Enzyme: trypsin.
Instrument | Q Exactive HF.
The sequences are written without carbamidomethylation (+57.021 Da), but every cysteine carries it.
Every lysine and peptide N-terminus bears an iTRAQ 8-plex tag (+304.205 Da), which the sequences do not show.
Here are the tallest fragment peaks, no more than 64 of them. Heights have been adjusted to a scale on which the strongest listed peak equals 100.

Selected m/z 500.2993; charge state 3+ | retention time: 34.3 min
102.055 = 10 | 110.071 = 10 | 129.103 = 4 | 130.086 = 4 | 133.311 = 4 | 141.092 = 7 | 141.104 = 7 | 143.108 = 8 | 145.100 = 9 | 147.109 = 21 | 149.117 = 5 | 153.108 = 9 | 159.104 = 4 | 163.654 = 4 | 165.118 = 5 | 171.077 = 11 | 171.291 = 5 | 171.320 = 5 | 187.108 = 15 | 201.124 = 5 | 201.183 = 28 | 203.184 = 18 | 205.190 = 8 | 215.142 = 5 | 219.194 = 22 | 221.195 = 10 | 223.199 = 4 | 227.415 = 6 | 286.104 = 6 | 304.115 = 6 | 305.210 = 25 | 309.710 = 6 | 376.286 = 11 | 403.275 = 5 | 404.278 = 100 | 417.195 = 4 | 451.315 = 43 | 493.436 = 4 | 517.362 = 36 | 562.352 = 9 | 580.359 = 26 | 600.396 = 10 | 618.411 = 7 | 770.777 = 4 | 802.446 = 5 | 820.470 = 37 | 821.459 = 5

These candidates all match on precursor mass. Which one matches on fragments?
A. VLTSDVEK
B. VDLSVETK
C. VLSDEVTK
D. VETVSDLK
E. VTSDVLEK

Option A. The matched b and y ions number 6 for A, 2 for B, 3 for C, 3 for D and 3 for E.

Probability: 0.99
Fragment matches:
451.315,y1 +K
580.359,y2 +E
404.278,b1 +V
517.362,b2 +L
618.411,b3 +T
820.470,b5 +SD
562.352,y2-18
600.396,b3-18
376.286,a1
286.104,int. TSD-18
304.115,int. TSD
417.195,int. LTSD
102.055,immonium E
305.210,whole tag